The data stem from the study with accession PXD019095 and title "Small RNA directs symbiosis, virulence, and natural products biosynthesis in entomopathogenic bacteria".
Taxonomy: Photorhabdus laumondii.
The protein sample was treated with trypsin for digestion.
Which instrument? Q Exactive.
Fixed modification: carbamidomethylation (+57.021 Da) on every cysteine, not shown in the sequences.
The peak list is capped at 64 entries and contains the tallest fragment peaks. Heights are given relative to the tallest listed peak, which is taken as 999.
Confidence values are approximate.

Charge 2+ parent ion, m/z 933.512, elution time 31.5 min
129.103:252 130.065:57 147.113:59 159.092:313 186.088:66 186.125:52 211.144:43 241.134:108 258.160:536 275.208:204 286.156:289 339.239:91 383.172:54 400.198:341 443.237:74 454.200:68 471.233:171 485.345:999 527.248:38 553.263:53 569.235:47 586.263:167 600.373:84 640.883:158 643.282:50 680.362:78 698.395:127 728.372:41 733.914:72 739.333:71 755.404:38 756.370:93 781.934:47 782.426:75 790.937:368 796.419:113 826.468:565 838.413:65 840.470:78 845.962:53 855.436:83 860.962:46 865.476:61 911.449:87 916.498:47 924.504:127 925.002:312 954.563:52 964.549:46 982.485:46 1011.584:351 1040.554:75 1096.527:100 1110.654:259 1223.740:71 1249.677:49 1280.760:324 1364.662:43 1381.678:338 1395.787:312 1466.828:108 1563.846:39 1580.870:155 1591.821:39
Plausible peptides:
  WVNAN(+0.98)GIVGKPEDPLKK: 99%
Molecular formula: C85H136N22O25 | Calculated monoisotopic mass: 1865.0047 Da | Share of listed intensity explained: 90% | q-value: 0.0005 | Species: Photorhabdus laumondii
Identified fragments: 485.35 (y4); 826.47 (y7); 258.16 (a2); 790.94 (y15^2+); 1011.58 (y9); 400.20 (b3); 1381.68 (b13); 1280.76 (y12); 159.09 (W immonium); 925.00 (precursor-NH3^2+); 1395.79 (y13); 286.16 (b2); 1110.65 (y10); 129.10 (y1-H2O); 275.21 (y2); 471.23 (b4); 586.26 (b5); 640.88 (y12^2+); 1580.87 (y15); 698.40 (y13^2+); 924.50 (precursor-H2O^2+); 796.42 (b15^2+); 1466.83 (y14); 756.37 (b7); 339.24 (PLK internal); 600.37 (y5); 855.44 (b8); 840.47 (y16^2+); 680.36 (PEDPLK internal); 1040.55 (b10); 782.43 (y15-NH3^2+); 443.24 (a4); 733.91 (y14^2+); 1223.74 (y11); 186.09 (NA internal); 838.41 (b8-NH3); 147.11 (y1); 383.17 (b3-NH3); 186.13 (GK internal); 954.56 (y8); 643.28 (b6); 781.93 (y15-H2O^2+); 569.24 (b5-NH3); 1364.66 (b13-NH3); 211.14 (PL internal); 728.37 (a7); 1591.82 (b15); 1563.85 (y15-NH3)